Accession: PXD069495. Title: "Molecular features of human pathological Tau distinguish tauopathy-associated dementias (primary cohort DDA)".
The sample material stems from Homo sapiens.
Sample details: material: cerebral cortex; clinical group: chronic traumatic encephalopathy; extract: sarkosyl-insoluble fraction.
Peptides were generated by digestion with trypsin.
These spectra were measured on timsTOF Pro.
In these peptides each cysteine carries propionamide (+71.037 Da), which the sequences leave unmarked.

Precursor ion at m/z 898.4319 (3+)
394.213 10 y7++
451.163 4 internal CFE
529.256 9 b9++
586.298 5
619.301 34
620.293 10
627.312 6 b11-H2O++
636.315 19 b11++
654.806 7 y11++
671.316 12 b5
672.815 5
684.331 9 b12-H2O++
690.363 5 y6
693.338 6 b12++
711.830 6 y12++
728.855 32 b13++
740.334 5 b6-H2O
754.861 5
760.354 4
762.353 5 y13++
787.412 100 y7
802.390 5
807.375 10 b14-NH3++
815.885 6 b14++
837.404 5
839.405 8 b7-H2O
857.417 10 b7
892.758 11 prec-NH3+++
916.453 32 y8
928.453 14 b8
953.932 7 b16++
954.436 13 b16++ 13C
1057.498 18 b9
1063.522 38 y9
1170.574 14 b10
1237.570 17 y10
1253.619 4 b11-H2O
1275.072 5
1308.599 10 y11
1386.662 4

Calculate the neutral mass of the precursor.
Multiplying (m/z − 1.00728) by 3 gives a neutral mass of 2692.274 Da.

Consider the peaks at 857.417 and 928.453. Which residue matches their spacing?
A difference of 71.036 is observed; it matches alanine (A), residue mass 71.037.

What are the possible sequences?
YHEQLSVAEITNACFEPANQMVK (very high, 99%)

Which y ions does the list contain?
y6, y7, y8, y9, y10, y11, y12 and y13.

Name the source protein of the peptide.
Tubulin alpha-1A chain (TUBA1A, Q71U36), residues 282 to 304 (other genes whose proteins hold it: 4).

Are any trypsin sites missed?
No site was missed.

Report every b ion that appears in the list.
b5, b7, b8, b9, b10, b11, b12, b13, b14 and b16.